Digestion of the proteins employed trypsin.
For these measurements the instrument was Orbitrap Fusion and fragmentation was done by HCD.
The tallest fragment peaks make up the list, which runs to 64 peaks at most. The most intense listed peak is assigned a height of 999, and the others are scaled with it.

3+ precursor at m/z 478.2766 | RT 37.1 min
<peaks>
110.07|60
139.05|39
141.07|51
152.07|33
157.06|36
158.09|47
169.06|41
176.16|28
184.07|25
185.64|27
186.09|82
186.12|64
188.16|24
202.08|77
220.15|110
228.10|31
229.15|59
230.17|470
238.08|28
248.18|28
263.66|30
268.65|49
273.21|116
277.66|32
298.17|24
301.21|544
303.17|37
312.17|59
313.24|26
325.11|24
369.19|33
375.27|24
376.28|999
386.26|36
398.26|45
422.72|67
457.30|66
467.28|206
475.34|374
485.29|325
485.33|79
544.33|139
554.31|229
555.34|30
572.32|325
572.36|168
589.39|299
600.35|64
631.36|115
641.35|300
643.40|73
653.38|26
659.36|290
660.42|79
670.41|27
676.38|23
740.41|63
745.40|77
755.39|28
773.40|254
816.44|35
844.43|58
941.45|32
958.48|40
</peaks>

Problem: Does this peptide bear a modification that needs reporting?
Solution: Yes. Modification list: a TMT 6/10/11-plex tag on the N-terminus and a TMT 6/10/11-plex tag on K10.

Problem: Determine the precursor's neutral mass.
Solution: By the relation M = (m/z − 1.00728) × 3, M is 1431.808 Da.

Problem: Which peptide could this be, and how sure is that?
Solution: (+229.16)-APSSSNANVK(+229.16), confident, 99%

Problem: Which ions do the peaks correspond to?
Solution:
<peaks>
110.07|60 ?
139.05|39 ?
141.07|51 ?
152.07|33 ?
157.06|36 ?
158.09|47 internal NA-CO
169.06|41 ?
176.16|28 ?
184.07|25 internal SN-H2O
185.64|27 ?
186.09|82 internal NA
186.12|64 ?
188.16|24 ?
202.08|77 internal SN
220.15|110 ?
228.10|31 ?
229.15|59 ?
230.17|470 cleaved tag
238.08|28 ?
248.18|28 ?
263.66|30 ?
268.65|49 ?
273.21|116 a1+
277.66|32 ?
298.17|24 ?
301.21|544 b1+
303.17|37 ?
312.17|59 ?
313.24|26 ?
325.11|24 ?
369.19|33 ?
375.27|24 ?
376.28|999 y1+
386.26|36 ?
398.26|45 b2+
422.72|67 ?
457.30|66 a3+
467.28|206 b3-H2O+
475.34|374 y2+
485.29|325 b3+
485.33|79 ?
544.33|139 a4+
554.31|229 b4-H2O+
555.34|30 ?
572.32|325 b4+
572.36|168 y3-NH3+
589.39|299 y3+
600.35|64 ?
631.36|115 a5+
641.35|300 b5-H2O+
643.40|73 y4-NH3+
653.38|26 ?
659.36|290 b5+
660.42|79 y4+
670.41|27 ?
676.38|23 ?
740.41|63 ?
745.40|77 a6+
755.39|28 b6-H2O+
773.40|254 b6+
816.44|35 a7+
844.43|58 b7+
941.45|32 b8-NH3+
958.48|40 b8+
</peaks>

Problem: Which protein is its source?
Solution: Tweedlealpha (Twdlalpha, Q8IR08), residues 211 to 220.

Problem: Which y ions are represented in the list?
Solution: y1, y2, y3 and y4.

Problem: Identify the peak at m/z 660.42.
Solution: m/z 660.42 = y4+; the last 4 residues (ANVK), charge 1+.